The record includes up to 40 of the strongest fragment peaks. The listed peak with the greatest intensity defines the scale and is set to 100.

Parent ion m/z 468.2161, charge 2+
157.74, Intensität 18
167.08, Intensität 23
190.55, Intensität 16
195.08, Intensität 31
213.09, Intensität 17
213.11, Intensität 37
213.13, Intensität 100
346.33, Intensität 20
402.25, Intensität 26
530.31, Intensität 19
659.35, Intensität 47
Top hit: M[Oxidation]EEQQVR (prob. 0.99)
Modifications: oxidation on M1
Formula: C36H62N12O15S
Calculated monoisotopic mass: 934.4178 Da
Mass error: -0.2 ppm
Intensity explained: 26%
Cleavages seen: 3 of 6
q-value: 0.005
Taxon: Homo sapiens
Residues the ladder does not order: M1-E2, Q5-R7
Peak assignments:
157.74, Intensität 18 none
167.08, Intensität 23 none
190.55, Intensität 16 none
195.08, Intensität 31 none
213.09, Intensität 17 none
213.11, Intensität 37 none
213.13, Intensität 100 none
346.33, Intensität 20 none
402.25, Intensität 26 y3
530.31, Intensität 19 y4
659.35, Intensität 47 y5

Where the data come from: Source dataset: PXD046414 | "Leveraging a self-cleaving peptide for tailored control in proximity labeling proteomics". Sample organism: Homo sapiens. Experimental condition: material: cells; extract: streptavidin pull-down of biotinylated proteins. Proteins were digested with trypsin. Instrument | Q Exactive HF. These are deconvoluted peaks, so an ion of higher charge, the precursor included, can appear at its 1+ m/z.